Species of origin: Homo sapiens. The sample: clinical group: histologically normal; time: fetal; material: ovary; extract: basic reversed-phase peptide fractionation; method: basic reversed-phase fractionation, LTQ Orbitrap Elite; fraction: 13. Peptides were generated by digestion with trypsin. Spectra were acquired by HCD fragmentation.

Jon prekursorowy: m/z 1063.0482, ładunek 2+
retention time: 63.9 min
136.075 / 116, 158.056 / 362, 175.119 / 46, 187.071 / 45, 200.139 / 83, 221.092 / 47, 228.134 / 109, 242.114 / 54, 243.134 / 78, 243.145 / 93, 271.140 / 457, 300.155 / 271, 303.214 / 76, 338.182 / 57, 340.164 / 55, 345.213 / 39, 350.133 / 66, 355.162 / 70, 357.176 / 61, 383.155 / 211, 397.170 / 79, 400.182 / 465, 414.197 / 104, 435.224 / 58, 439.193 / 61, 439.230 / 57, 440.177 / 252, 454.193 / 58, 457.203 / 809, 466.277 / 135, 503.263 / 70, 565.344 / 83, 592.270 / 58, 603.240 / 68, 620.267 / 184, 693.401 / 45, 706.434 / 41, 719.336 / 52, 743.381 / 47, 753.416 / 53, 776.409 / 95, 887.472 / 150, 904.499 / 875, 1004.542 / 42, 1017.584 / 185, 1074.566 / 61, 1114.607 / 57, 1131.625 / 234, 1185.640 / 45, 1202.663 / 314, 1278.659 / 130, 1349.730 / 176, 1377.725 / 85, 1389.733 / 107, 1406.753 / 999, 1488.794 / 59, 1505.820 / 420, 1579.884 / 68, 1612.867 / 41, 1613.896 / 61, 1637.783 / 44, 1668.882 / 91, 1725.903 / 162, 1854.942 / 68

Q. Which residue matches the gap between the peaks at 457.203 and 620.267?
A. The observed gap, 163.064, agrees with the residue mass of tyrosine (Y), 163.063.

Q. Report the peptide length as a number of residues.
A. Number of residues: 18.

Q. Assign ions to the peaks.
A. {"303.214": "y2", "466.277": "y3", "565.344": "y4", "693.401": "y5", "904.499": "y7", "1017.584": "y8", "1131.625": "y9", "1202.663": "y10", "1349.730": "y11", "1406.753": "y12", "1505.820": "y13", "753.416": "y13 2+", "1668.882": "y14", "1725.903": "y15", "1854.942": "y16", "158.056": "b1", "271.140": "b2", "400.182": "b3", "457.203": "b4", "620.267": "b5", "719.336": "b6", "887.472": "y7-NH3", "1114.607": "y9-NH3", "1185.640": "y10-NH3", "1389.733": "y12-NH3", "1488.794": "y13-NH3", "383.155": "b3-NH3", "439.193": "b4-H2O", "440.177": "b4-NH3", "603.240": "b5-NH3", "243.145": "a2", "592.270": "a5", "187.071": "internal-EG", "200.139": "internal-NL-CO", "221.092": "internal-GY", "228.134": "internal-NL", "243.134": "internal-LE", "300.155": "internal-LEG", "340.164": "internal-PNQ", "350.133": "internal-EGY", "439.230": "internal-NLPN", "136.075": "Imm-Y"}

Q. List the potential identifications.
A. {"(+43.01)-NLEGYVGFANLPNQVYRK": 0.99}

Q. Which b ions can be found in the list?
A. b1, b2, b3, b4, b5 and b6.

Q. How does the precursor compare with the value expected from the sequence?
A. theoretical_mz=1063.0449; error=+3.1 ppm.

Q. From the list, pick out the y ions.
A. y2, y3, y4, y5, y7, y8, y9, y10, y11, y12, y13, y14, y15 and y16.